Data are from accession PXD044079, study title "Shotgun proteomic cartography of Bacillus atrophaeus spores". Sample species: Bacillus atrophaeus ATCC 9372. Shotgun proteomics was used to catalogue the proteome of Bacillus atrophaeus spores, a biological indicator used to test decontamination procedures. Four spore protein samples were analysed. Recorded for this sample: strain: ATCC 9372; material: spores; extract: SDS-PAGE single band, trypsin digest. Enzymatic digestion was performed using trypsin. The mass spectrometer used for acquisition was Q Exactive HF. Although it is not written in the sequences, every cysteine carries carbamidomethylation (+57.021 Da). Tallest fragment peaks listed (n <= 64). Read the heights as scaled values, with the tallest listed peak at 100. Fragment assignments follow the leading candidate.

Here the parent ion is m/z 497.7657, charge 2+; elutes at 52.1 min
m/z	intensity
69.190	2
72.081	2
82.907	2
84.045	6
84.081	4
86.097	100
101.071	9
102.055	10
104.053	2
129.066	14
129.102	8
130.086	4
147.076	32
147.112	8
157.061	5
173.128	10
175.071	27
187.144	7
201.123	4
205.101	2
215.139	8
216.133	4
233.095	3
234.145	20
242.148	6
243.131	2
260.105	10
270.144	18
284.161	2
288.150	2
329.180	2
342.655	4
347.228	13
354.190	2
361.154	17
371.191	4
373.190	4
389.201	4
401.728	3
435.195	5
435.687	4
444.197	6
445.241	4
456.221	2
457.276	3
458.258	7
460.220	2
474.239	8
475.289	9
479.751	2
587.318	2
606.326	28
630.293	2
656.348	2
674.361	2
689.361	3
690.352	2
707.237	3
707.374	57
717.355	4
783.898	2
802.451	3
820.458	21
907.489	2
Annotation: 147.112 -> y1+ | 234.145 -> y2+ | 347.228 -> y3+ | 475.289 -> y4+ | 606.326 -> y5+ | 707.374 -> y6+ | 354.190 -> y6++ | 820.458 -> y7+ | 907.489 -> y8+ | 175.071 -> b2+ | 389.201 -> b4+ | 129.102 -> y1-H2O+ | 130.086 -> y1-NH3+ | 216.133 -> y2-H2O+ | 457.276 -> y4-H2O+ | 458.258 -> y4-NH3+ | 689.361 -> y6-H2O+ | 690.352 -> y6-NH3+ | 802.451 -> y7-H2O+ | 401.728 -> y7-H2O++ | 445.241 -> y8-H2O++ | 157.061 -> b2-H2O+ | 270.144 -> b3-H2O+ | 371.191 -> b4-H2O+ | 630.293 -> b6-H2O+ | 147.076 -> a2+ | 173.128 -> int. SL-CO | 187.144 -> int. LT-CO | 201.123 -> int. SL | 205.101 -> int. TM-CO | 215.139 -> int. LT | 233.095 -> int. TM | 242.148 -> int. QI | 260.105 -> int. MQ | 329.180 -> int. QIS | 361.154 -> int. TMQ | 373.190 -> int. MQI | 460.220 -> int. MQIS | 474.239 -> int. LTMQ | 84.045 -> immonium Q-NH3 | 84.081 -> immonium K-NH3 | 86.097 -> immonium L/I | 101.071 -> immonium Q | 104.053 -> immonium M
Interpretation: SSLTMQISK - 99%
Mods: none
Molecular formula: C41H75N11O15S
Mass error: +0.4 ppm
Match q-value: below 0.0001
Neutral mass: 993.517 Da